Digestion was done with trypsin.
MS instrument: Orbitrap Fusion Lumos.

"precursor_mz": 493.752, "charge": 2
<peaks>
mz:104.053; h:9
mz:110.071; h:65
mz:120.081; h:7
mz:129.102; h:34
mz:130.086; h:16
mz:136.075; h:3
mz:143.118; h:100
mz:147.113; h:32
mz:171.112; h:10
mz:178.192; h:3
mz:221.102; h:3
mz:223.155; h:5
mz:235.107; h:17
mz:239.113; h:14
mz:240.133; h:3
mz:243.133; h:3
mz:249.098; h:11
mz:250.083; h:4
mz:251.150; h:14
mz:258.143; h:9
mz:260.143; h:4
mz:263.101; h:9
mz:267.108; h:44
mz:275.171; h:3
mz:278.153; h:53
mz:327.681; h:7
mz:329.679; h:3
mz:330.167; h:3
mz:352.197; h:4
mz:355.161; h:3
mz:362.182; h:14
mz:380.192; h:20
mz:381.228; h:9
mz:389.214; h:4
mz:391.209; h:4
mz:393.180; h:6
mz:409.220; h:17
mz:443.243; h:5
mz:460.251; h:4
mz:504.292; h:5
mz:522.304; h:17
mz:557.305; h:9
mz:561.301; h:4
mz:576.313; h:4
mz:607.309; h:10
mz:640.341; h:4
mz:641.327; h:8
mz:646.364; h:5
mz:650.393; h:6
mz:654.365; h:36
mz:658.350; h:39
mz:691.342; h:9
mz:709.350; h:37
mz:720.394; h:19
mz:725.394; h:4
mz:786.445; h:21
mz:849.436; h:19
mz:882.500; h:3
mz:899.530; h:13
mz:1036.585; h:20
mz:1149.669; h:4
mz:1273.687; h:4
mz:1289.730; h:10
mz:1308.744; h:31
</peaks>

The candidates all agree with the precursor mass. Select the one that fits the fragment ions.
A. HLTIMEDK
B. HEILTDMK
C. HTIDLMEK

(B)
b and y ions with a match: 4 for A, 9 for B and 4 for C.

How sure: 99%
Annotated peaks:
ion	m/z
y1	147.11
y2	278.15
y3	393.18
y5	607.31
y6	720.39
y7	849.44
b2	267.11
b3	380.19
b6	709.35
y1-H2O	129.10
y1-NH3	130.09
y2-H2O	260.14
b2-H2O	249.10
b3-H2O	362.18
b5-H2O	576.31
b6-H2O	691.34
a2	239.11
a3	352.20
int. EI	243.13
int. LTD	330.17
imm M	104.05
imm H	110.07
Probable second peptide in the scan: GIGTLHLKPTANQK (3+), giving b2 171.11, y2 275.17, y3 389.21, y4 460.25, y5 561.30, y6 658.35, y7 786.45, y8 899.53, y9 1036.59, y10 1149.67